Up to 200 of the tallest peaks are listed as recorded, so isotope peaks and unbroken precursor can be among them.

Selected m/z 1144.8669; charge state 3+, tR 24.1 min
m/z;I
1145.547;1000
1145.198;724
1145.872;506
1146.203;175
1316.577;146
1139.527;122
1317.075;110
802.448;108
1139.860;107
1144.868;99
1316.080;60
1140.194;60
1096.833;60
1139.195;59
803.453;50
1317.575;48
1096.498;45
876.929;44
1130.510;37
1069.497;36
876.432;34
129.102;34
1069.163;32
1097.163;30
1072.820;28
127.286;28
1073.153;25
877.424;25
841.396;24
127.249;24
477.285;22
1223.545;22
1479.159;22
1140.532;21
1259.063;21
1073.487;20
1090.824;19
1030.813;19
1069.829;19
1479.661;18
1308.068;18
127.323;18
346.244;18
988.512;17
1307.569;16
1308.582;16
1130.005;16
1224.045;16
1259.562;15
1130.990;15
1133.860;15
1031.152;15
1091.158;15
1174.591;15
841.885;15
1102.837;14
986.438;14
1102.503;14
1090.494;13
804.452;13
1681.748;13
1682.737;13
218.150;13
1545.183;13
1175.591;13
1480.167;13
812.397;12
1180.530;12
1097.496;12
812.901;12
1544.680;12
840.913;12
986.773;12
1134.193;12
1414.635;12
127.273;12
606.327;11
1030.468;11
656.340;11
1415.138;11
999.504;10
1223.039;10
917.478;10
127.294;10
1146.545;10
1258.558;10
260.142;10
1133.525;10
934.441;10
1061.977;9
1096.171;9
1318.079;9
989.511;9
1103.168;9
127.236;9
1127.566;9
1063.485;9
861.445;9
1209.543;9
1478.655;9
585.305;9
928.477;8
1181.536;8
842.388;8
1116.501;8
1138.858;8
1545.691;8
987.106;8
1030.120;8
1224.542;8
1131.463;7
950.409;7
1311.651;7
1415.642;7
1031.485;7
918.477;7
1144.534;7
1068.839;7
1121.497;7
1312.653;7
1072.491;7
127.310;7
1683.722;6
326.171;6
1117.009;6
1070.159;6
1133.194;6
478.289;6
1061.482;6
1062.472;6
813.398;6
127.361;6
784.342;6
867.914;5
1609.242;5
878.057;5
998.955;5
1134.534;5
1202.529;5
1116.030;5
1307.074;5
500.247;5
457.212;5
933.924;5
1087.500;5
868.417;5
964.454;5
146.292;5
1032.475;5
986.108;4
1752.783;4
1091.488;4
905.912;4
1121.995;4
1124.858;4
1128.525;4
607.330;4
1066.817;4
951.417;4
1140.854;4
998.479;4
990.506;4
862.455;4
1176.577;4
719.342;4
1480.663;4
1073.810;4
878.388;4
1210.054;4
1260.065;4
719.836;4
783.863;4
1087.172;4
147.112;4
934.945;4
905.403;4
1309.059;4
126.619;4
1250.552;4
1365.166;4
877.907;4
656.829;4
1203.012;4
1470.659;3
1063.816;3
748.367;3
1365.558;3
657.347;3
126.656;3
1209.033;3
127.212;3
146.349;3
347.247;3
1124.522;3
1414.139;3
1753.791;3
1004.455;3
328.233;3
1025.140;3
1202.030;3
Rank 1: VEDRTFICSEKEEDAGPTNHWADPVEMKAK, 0.99
PTMs: none | Calculated monoisotopic mass: 3431.5762 Da | Precursor mass error: +0.8 ppm | Explained intensity: 34% | Bonds covered: 21 of 29 | Order taken from the database: V1-R4, T5-F6, S9-E10, K11-E12, P17-T18, P24-V25
Matched peaks:
147.112 y1
218.150 y2
346.244 y3
477.285 y4
606.327 y5
802.448 y7
917.478 y8
988.512 y9
1174.591 y10
1311.651 y11
812.397 y14 2+
840.913 y15 2+
876.432 y16 2+
998.479 y18 2+
500.247 b4
748.367 b6
861.445 b7
964.454 b8
1180.530 b10
719.342 b12 2+
783.863 b13 2+
1681.748 b14
1752.783 b15
905.403 b16 2+
1004.455 b18 2+
1061.482 b19 2+
1130.005 b20 2+
1223.039 b21 2+
1258.558 b22 2+
1316.080 b23 2+
1414.139 b25 2+
1478.655 b26 2+
129.102 y1-H2O
328.233 y3-H2O
867.914 y16-NH3 2+
1121.497 b20-NH3 2+
1307.074 b23-H2O 2+
1307.569 b23-NH3 2+
1138.858 precursor-H2O 3+
1139.195 precursor-NH3 3+
1144.868 precursor 3+
326.171 int PVE
457.212 int PVEM
585.305 int PVEMK
656.340 int PVEMKA
347.247 y3 iso1
478.289 y4 iso1
607.330 y5 iso1
657.347 int PVEMKA iso1
803.453 y7 iso1
804.452 y7 iso2
812.901 y14 2+ iso1
813.398 y14 2+ iso2
862.455 b7 iso1
868.417 y16-NH3 2+ iso1
876.929 y16 2+ iso1
877.424 y16 2+ iso2
905.912 b16 2+ iso1
918.477 y8 iso1
989.511 y9 iso1
990.506 y9 iso2
1061.977 b19 2+ iso1
1062.472 b19 2+ iso2
1121.995 b20-NH3 2+ iso1
1130.510 b20 2+ iso1
1139.527 precursor-NH3 3+ iso1
1139.860 precursor-NH3 3+ iso2
1140.194 precursor-NH3 3+ iso3
1175.591 y10 iso1
1181.536 b10 iso1
1223.545 b21 2+ iso1
1224.045 b21 2+ iso2
1224.542 b21 2+ iso3
1259.063 b22 2+ iso1
1259.562 b22 2+ iso2
1260.065 b22 2+ iso3
1308.068 b23-NH3 2+ iso1
1312.653 y11 iso1
1316.577 b23 2+ iso1
1317.075 b23 2+ iso2
1317.575 b23 2+ iso3
1479.159 b26 2+ iso1
1479.661 b26 2+ iso2
1480.167 b26 2+ iso3
1682.737 b14 iso1
1753.791 b15 iso1

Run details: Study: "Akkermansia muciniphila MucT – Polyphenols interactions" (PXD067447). Organism(s): Akkermansia muciniphila ATCC BAA-835. Recorded for this sample: strain: MucT (ATCC BAA-835); material: cells; medium: basal medium; treatment: vehicle control; time: 21 h. Enzymatic digestion was performed using trypsin. Recorded with HCD fragmentation (instrument: Orbitrap Exploris 480).